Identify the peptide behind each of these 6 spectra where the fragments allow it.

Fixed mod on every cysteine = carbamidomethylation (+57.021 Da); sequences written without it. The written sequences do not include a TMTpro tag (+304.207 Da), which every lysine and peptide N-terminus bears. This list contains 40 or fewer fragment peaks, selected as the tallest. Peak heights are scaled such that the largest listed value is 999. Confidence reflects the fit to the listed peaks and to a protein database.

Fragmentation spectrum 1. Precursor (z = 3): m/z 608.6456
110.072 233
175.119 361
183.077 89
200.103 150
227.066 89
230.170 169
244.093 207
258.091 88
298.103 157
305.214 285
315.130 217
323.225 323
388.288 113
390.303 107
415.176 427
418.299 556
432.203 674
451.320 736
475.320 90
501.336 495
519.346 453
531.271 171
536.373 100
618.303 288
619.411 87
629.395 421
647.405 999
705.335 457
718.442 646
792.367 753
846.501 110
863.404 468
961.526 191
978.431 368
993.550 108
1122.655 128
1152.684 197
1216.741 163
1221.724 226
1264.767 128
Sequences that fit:
- LTQAQN[+0.9840]ASSSVPCR 99%
Theoretical neutral mass: 1822.9168 Da; Explained intensity: 75%; Backbone bonds with an ion: 12 of 13
Fragment matches: 175.119: y1, 200.103: int. QA, 244.093: int. QN[+0.9840], 258.091: int. PC, 305.214: cleaved tag, 315.130: int. AQN[+0.9840], 390.303: a1, 415.176: y3-NH3, 418.299: b1, 432.203: y3, 501.336: b2-H2O, 519.346: b2, 531.271: y4, 618.303: y5, 619.411: a3, 629.395: b3-H2O, 647.405: b3, 705.335: y6, 718.442: b4, 792.367: y7, 846.501: b5, 863.404: y8, 961.526: b6, 978.431: y9

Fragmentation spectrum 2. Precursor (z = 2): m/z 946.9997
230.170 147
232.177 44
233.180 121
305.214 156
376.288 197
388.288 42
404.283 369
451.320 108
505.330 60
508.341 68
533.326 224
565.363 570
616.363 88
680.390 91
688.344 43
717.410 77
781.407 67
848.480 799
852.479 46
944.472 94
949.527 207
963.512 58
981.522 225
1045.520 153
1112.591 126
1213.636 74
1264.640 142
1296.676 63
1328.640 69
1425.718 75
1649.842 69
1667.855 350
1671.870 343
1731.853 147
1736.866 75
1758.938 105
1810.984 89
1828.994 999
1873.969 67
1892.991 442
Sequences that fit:
- VEM[+15.9949]TYTPADGGK 99%
Theoretical neutral mass: 1891.9847 Da; Explained intensity: 62%; Backbone bonds with an ion: 10 of 11
Fragment matches: 305.214: cleaved tag, 376.288: a1, 404.283: b1, 451.320: y1, 505.330: a2, 508.341: y2, 533.326: b2, 565.363: y3, 616.363: b3-CH4SO, 680.390: y4, 717.410: b4-CH4SO, 781.407: b4, 848.480: y6, 944.472: b5, 949.527: y7, 981.522: b6-CH4SO, 1045.520: b6, 1112.591: y8, 1213.636: y9, 1264.640: b9-CH4SO, 1296.676: y10-CH4SO, 1328.640: b9, 1425.718: y11-CH4SO, 1892.991: precursor

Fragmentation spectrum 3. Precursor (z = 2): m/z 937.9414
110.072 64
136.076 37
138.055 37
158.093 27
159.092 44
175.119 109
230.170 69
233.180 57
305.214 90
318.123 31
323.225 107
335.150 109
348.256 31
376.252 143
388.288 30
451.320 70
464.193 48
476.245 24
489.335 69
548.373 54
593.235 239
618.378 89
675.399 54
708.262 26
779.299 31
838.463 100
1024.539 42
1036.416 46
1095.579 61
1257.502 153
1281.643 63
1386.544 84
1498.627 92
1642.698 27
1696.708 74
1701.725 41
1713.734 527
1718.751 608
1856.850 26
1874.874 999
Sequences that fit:
- ALEGYWAADEECR with an M+1 precursor 99%
Theoretical neutral mass: 1872.8637 Da; Explained intensity: 34%; Backbone bonds with an ion: 12 of 12
Fragment matches: 136.076: imm Y, 158.093: y1-NH3, 159.092: imm W, 175.119: y1, 305.214: cleaved tag, 318.123: y2-NH3, 335.150: y2, 348.256: a1, 376.252: b1, 464.193: y3, 489.335: b2, 593.235: y4, 618.378: b3, 675.399: b4, 708.262: y5, 779.299: y6, 838.463: b5, 1024.539: b6, 1036.416: y8, 1095.579: b7, 1281.643: b9, 1498.627: y12

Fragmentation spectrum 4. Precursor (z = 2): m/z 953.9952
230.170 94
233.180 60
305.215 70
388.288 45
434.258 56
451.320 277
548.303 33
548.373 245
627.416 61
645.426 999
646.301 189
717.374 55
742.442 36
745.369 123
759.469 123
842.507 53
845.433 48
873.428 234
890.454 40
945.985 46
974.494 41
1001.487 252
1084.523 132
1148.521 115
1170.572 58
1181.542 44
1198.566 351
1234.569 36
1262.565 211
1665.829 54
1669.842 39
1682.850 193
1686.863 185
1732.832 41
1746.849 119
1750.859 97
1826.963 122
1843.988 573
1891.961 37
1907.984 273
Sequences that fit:
- ED[-18.0106]DVQQM[+15.9949]NPPK 45%
- EDD[-18.0106]VQQM[+15.9949]NPPK 45%
These differ only in where the modification sits.
Fragment matches, assuming the first: 305.215: cleaved tag, 434.258: b1, 451.320: y1, 548.373: y2, 627.416: y3-H2O, 645.426: y3, 646.301: b3, 717.374: a4, 742.442: y4-NH3, 745.369: b4, 759.469: y4, 842.507: y5-CH4SO, 845.433: a5, 873.428: b5, 1001.487: b6, 1084.523: b7-CH4SO, 1148.521: b7, 1198.566: b8-CH4SO, 1234.569: a8, 1262.565: b8

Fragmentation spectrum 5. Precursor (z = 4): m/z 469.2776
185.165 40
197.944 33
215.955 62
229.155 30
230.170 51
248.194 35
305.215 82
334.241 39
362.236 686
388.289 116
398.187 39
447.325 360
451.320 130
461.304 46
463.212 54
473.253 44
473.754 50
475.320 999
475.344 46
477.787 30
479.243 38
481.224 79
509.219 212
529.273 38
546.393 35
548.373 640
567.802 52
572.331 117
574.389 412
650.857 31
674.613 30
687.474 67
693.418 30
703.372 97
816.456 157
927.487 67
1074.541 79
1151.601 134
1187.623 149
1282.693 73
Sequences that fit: unidentified

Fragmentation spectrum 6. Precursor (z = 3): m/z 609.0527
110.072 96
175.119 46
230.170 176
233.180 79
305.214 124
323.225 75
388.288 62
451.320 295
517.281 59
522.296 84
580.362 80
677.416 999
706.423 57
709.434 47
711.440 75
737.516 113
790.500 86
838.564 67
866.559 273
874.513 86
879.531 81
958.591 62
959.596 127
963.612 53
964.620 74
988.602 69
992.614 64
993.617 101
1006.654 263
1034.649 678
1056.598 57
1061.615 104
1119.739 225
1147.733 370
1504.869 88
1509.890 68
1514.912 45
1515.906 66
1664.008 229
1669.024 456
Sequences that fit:
- KEPAIPEK with an M+1 precursor 99%
Theoretical neutral mass: 1823.1338 Da; Explained intensity: 62%; Backbone bonds with an ion: 7 of 7
Fragment matches: 305.214: cleaved tag, 451.320: y1, 580.362: y2, 677.416: y3, 737.516: b1, 790.500: y4, 838.564: a2, 866.559: b2, 958.591: y6, 959.596: y6 13C, 963.612: b3, 964.620: b3 13C, 1006.654: a4, 1034.649: b4, 1119.739: a5, 1147.733: b5

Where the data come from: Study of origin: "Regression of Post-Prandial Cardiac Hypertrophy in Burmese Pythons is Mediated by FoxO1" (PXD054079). This sample is of Python bivittatus origin. Enzyme: trypsin. Analysis was carried out on Q Exactive HF-X. Multiply charged fragments may be listed at their singly charged m/z, since the data were charge-deconvoluted.